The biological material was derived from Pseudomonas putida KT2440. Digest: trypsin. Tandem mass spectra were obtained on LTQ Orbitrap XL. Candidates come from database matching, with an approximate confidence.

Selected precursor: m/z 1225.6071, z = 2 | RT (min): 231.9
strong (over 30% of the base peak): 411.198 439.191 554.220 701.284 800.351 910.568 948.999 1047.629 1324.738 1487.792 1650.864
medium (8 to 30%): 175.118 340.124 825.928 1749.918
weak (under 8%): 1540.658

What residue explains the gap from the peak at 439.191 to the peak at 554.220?
The peaks are 115.029 apart, matching aspartate (D) with residue mass 115.027.

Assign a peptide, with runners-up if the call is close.
* [Gln->pyro-Glu]-QNNVDFVYYGGYHPELGLILR | 99%

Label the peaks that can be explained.
554.220: b5 | 910.568: y8 | 1650.864: y14 | 1487.792: y13 | 1324.738: y12 | 701.284: b6 | 439.191: b4 | 800.351: b7 | 411.198: a4 | 1047.629: y9 | 948.999: y16^2 | 1749.918: y15 | 825.928: y14^2 | 340.124: b3 | 175.118: y1 | 1540.658: b13

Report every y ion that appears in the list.
y1, y8, y9, y12, y13, y14, y15 and y16.

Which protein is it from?
Branched-chain amino acids ABC transporter-periplasmic leucine binding subunit (livK, Q88NR4), residues 214 to 234.

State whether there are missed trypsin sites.
No.